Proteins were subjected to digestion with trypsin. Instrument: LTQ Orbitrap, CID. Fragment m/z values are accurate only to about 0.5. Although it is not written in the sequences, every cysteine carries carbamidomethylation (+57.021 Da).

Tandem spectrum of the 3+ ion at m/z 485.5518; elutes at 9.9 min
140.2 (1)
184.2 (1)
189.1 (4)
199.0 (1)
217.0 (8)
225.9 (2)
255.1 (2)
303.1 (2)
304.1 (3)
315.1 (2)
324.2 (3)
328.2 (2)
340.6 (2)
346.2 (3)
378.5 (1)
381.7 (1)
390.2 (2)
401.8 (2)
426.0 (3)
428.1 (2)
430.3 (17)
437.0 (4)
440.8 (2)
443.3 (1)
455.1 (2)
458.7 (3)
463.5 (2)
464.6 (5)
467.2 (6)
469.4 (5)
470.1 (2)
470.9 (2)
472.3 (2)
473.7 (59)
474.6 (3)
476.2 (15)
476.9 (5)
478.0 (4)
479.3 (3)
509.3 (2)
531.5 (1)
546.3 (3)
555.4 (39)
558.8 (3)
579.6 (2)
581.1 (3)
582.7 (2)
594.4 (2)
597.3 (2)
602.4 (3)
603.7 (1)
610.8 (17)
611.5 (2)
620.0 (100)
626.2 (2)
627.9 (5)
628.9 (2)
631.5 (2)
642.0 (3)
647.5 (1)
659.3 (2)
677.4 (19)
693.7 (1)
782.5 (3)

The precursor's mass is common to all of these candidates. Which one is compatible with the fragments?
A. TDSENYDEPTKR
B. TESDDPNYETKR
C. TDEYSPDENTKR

Best fit: C

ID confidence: confident
Fragment matches: a2 189.1, b2 217.0, b3 346.2, y7^2 430.3, b8^2 469.4, y8^2 473.7, y9^2 555.4, y10-H2O^2 610.8, y10^2 620.0, y11^2 677.4